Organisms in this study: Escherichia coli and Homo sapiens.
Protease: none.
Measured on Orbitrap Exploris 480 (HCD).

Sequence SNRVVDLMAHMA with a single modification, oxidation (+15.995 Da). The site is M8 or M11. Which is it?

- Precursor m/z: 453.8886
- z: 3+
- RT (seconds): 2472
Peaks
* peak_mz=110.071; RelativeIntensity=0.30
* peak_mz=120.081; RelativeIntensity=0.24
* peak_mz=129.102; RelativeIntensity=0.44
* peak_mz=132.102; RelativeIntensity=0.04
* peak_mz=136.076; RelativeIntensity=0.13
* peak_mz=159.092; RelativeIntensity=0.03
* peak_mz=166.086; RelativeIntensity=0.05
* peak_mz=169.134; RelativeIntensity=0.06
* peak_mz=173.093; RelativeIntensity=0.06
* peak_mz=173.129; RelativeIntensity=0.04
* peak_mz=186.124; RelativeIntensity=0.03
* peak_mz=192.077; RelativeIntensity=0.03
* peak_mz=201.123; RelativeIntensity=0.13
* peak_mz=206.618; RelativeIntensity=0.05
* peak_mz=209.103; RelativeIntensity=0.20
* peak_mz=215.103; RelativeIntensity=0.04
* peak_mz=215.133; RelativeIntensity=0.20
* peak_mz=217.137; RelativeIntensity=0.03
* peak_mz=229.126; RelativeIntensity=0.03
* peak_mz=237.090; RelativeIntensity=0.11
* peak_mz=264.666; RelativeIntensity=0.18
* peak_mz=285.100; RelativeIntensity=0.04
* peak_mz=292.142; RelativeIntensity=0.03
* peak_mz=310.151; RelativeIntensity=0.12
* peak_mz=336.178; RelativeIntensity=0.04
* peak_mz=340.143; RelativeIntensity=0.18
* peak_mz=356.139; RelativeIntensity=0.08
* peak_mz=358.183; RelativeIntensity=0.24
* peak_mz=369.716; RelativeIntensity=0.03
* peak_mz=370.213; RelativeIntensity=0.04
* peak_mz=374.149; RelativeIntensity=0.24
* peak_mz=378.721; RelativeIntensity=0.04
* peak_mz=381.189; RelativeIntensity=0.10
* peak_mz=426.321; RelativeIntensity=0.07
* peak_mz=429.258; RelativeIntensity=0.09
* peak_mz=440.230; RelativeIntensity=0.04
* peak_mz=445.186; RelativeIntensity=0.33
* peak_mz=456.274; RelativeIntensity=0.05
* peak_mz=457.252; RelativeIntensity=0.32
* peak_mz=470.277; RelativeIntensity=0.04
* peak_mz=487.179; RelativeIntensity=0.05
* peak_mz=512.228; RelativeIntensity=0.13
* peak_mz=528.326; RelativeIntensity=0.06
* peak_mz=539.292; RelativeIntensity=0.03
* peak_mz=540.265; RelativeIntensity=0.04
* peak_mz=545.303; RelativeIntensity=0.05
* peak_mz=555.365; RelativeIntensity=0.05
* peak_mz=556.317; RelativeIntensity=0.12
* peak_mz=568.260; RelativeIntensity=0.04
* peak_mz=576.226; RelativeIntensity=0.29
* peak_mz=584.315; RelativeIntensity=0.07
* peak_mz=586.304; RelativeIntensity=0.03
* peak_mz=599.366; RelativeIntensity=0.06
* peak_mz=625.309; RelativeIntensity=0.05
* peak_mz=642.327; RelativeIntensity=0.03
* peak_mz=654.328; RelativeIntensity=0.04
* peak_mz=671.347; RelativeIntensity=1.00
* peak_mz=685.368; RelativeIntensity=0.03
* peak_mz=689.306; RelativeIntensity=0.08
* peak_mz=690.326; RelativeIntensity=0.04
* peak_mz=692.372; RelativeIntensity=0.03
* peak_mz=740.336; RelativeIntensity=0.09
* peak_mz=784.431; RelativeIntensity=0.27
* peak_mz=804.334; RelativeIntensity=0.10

The modification lies on M11, hence SNRVVDLMAHM(ox)A. With the modification on M11 there is a fit to y2 at 237.090, y3 at 374.149 and y4 at 445.186; with it on M8 there is not.

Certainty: almost certain, 99%
Explained peaks: 237.09 y2 +M(ox)A; 374.15 y3 +H; 445.19 y4 +A; 576.23 y5 +M; 689.31 y6 +L; 804.33 y7 +D; 358.18 b3 +SNR; 457.25 b4 +V; 556.32 b5 +V; 671.35 b6 +D; 336.18 b6²⁺; 784.43 b7 +L; 173.09 y2-CH4SO; 310.15 y3-CH4SO; 356.14 y3-H2O; 381.19 y4-CH4SO; 512.23 y5-CH4SO; 625.31 y6-CH4SO; 740.34 y7-CH4SO; 440.23 b4-NH3; 539.29 b5-NH3; 429.26 a4; 528.33 a5; 209.10 int(AH); 215.10 int(VD); 285.10 int(HM(ox)); 340.14 int(MAH); 487.18 int(MAHM(ox)); 110.07 imm. H